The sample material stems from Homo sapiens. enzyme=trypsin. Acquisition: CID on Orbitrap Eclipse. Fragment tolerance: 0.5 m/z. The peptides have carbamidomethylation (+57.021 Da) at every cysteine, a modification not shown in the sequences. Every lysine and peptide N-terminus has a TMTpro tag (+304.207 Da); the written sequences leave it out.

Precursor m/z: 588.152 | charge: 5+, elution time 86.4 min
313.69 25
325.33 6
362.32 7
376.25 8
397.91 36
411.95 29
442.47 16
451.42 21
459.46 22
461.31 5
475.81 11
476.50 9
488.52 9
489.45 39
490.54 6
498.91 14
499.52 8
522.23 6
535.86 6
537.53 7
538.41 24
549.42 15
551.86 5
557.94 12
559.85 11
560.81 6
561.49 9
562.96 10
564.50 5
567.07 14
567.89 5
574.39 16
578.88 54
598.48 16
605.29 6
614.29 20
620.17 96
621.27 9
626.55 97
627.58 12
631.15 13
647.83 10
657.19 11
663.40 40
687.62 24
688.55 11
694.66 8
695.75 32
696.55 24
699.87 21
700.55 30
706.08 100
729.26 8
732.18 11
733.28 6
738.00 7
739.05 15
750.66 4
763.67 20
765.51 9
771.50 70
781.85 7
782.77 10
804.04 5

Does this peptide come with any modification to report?
No, nothing to report.

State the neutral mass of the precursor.
With 1.00728 as the proton mass, (m/z − 1.00728) × 5 = 2935.724 Da.

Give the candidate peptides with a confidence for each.
ALHPVQFYLTSHGGQLKK [near certain]

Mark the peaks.
362.32: b4++, 376.25: b1, 411.95: b5++, 451.42: y1, 489.45: b2, 490.54: b2 M+1, 549.42: b7++, 598.48: a3, 620.17: y6++, 626.55: b3, 627.58: b3 M+1, 631.15: b8++, 663.40: y12+++, 687.62: b9++, 706.08: y13+++, 738.00: b10++, 771.50: y15+++, 782.77: y9++

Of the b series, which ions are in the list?
b1, b2, b3, b4, b5, b7, b8, b9 and b10.

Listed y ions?
y1, y6, y9, y12, y13 and y15.

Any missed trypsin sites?
Missed cleavages: 1; C-terminal to K17.